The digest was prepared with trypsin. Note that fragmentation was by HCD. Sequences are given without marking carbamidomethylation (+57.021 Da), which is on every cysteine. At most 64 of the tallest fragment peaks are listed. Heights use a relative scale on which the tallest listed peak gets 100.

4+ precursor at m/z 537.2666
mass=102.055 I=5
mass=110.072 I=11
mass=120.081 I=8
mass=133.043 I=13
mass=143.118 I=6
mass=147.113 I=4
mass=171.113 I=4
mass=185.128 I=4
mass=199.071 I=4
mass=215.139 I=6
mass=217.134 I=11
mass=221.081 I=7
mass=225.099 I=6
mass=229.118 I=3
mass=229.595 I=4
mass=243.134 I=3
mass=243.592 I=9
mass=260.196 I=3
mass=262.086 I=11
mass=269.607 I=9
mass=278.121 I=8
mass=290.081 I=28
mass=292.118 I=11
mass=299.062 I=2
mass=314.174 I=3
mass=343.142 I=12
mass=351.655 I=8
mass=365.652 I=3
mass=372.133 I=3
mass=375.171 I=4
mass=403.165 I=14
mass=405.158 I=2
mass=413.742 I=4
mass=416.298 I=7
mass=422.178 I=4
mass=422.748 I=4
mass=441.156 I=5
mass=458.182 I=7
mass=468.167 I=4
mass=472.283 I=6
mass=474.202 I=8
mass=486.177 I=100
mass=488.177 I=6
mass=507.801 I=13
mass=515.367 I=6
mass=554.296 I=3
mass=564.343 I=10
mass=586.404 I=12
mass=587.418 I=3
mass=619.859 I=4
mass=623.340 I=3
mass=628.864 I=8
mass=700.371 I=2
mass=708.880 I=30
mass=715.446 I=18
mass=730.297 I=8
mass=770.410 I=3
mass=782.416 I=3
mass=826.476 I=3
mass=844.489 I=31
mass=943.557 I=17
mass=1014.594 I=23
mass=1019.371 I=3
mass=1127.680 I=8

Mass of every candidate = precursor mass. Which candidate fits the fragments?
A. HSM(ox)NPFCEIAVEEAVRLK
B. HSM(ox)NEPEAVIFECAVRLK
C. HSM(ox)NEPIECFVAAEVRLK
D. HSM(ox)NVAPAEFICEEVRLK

A, HSM(ox)NPFCEIAVEEAVRLK. Per candidate, the matched b and y ions number 26 for A, 10 for B, 10 for C and 9 for D.

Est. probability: 0.99
Labelled peaks: {"b4": 486.177, "y7": 844.489, "y12++": 708.880, "CE internal": 290.081, "y9": 1014.594, "y6": 715.446, "y8": 943.557, "CEI internal": 403.165, "C(cam) immonium": 133.043, "y9++": 507.801, "y5": 586.404, "b5++": 292.118, "M(ox)N internal": 262.086, "H immonium": 110.072, "y10++": 564.343, "b4++": 243.592, "y10": 1127.680, "y11++": 628.864, "F immonium": 120.081, "b6": 730.297, "CEIA internal": 474.202, "y3": 416.298, "a4": 458.182, "EI-CO internal": 215.139, "b2": 225.099, "y8++": 472.283, "AV-CO internal": 143.118, "y4": 515.367, "E immonium": 102.055, "y1": 147.113, "y7-H2O++": 413.742, "y7++": 422.748, "IA internal": 185.128, "b4-CH4SO": 422.178, "b4-H2O": 468.167, "AV internal": 171.113, "y11-H2O++": 619.859, "y7-H2O": 826.476, "b3": 372.133, "y14+++": 554.296, "b8": 1019.371, "EI internal": 243.134, "y13++": 782.416, "VE internal": 229.118, "b6++": 365.652, "y2": 260.196, "PFC internal": 405.158, "y12-NH3++": 700.371}